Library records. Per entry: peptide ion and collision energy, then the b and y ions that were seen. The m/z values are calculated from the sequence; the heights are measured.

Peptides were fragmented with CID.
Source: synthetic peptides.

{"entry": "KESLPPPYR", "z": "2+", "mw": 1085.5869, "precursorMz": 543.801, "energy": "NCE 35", "mass_to_charge": [175.119, 258.145, 266.648, 315.174, 345.177, 371.716, 435.235, 458.261, 532.288, 629.341, 652.366, 742.425, 829.457, 912.483, 958.499], "rel_int": [1, 13, 1, 3, 1, 3, 2, 23, 10, 100, 1, 7, 29, 2, 24], "ann": ["y1", "b2", "y4++", "y5++", "b3", "y6++", "y3", "b4", "y4", "y5", "b6", "y6", "y7", "b8", "y8"]}

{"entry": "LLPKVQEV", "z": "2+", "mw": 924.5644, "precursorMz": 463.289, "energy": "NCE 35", "mass_to_charge": [227.175, 350.205, 404.750, 679.450, 699.404, 808.493], "rel_int": [37, 52, 3, 3, 100, 3], "ann": ["b2", "y6++", "b7++", "b6", "y6", "b7"]}

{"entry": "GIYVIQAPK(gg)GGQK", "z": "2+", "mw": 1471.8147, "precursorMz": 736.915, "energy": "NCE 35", "mass_to_charge": [332.193, 334.176, 389.214, 433.245, 464.254, 520.796, 546.329, 570.330, 571.322, 599.833, 631.352, 651.862, 674.387, 708.404, 728.405, 745.424, 799.442, 927.501, 1040.585, 1084.615, 1139.653, 1141.636, 1198.658, 1326.716], "rel_int": [1, 30, 12, 46, 1, 8, 27, 10, 4, 1, 3, 31, 15, 8, 100, 10, 89, 62, 50, 8, 6, 2, 1, 3], "ann": ["y3", "b3", "y4", "b4", "y8++", "y9++", "b5", "y10++", "b10++", "b11++", "y5", "y11++", "b6", "y12++", "y6", "b7", "y7", "y8", "y9", "b9", "y10", "b10", "b11", "b12"]}

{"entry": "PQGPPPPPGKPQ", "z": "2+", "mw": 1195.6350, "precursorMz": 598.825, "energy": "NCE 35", "mass_to_charge": [226.119, 244.129, 283.140, 312.179, 360.706, 372.224, 380.193, 409.232, 429.246, 457.758, 477.246, 486.269, 525.790, 526.298, 550.298, 574.298, 623.351, 671.351, 720.404, 768.404, 817.457, 825.425, 914.509, 953.520, 971.531, 1050.573], "rel_int": [32, 50, 21, 7, 18, 7, 18, 25, 11, 75, 43, 32, 50, 46, 68, 46, 36, 29, 54, 32, 64, 54, 46, 79, 100, 11], "ann": ["b2", "y2", "b3", "y6++", "y7++", "y3", "b4", "y8++", "y4", "y9++", "b5", "y10++", "b11++", "y5", "y11++", "b6", "y6", "b7", "y7", "b8", "y8", "b9", "y9", "b10", "y10", "b11"]}

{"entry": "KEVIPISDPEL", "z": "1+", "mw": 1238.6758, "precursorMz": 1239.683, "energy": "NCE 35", "mass_to_charge": [358.197, 470.297, 560.256, 567.350, 680.434, 767.466, 770.393, 882.493, 883.477, 979.546, 1108.589, 1111.588], "rel_int": [2, 8, 1, 1, 11, 7, 48, 100, 13, 1, 11, 1], "ann": ["y3", "b4", "y5", "b5", "b6", "b7", "y7", "b8", "y8", "b9", "b10", "y10"]}

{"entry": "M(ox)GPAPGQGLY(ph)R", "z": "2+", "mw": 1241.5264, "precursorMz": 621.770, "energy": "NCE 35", "mass_to_charge": [205.064, 302.117, 373.154, 418.149, 435.697, 470.207, 471.216, 519.742, 527.228, 531.233, 548.253, 588.254, 655.287, 773.334, 825.392, 870.387, 941.424, 1038.477, 1068.422, 1095.498], "rel_int": [2, 7, 21, 5, 12, 2, 1, 39, 2, 4, 5, 14, 4, 7, 2, 100, 3, 4, 1, 1], "ann": ["b2", "b3", "b4", "y2", "y7++", "b5", "y8++", "y9++", "b6", "y3", "y10++", "y4", "b7", "y6", "b9", "y7", "y8", "y9", "b10", "y10"]}

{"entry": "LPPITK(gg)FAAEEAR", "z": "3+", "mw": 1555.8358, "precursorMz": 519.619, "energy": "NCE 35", "mass_to_charge": [175.119, 211.144, 246.156, 288.143, 308.197, 323.661, 375.199, 382.737, 397.196, 421.281, 456.271, 491.790, 504.241, 527.308, 568.788, 575.278, 591.830, 625.330, 646.315, 656.351, 673.857, 691.869, 722.383, 764.466, 793.384, 911.535], "rel_int": [4, 12, 4, 3, 3, 1, 6, 1, 2, 16, 5, 14, 24, 3, 4, 37, 2, 2, 13, 5, 100, 1, 8, 2, 3, 3], "ann": ["y1", "b2", "y2", "y5++", "b3", "y6++", "y3", "b6++", "y7++", "b4", "b7++", "b8++", "y4", "b9++", "y9++", "y5", "b10++", "y10++", "y6", "b11++", "y11++", "b12++", "y12++", "b6", "y7", "b7"]}

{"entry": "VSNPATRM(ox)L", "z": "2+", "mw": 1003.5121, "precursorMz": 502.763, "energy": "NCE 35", "mass_to_charge": [187.108, 279.137, 301.151, 304.165, 352.692, 398.203, 409.713, 435.238, 437.216, 453.229, 469.241, 536.286, 570.288, 607.323, 704.376, 726.389, 818.419, 905.451], "rel_int": [21, 5, 10, 1, 23, 4, 81, 11, 25, 17, 5, 15, 3, 9, 100, 7, 33, 5], "ann": ["b2", "y2", "b3", "y5++", "y6++", "b4", "y7++", "y3", "b8++", "y8++", "b5", "y4", "b6", "y5", "y6", "b7", "y7", "y8"]}

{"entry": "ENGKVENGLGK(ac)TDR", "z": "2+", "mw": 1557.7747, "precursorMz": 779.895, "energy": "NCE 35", "mass_to_charge": [391.194, 528.278, 618.321, 629.841, 657.320, 658.352, 715.373, 731.405, 771.363, 788.426, 902.469, 1031.512, 1130.580, 1384.670], "rel_int": [2, 2, 7, 2, 5, 5, 7, 2, 100, 13, 5, 8, 5, 1], "ann": ["y3", "b5", "y5", "y11++", "b6", "y12++", "y13++", "y6", "b7", "y7", "y8", "y9", "y10", "b13"]}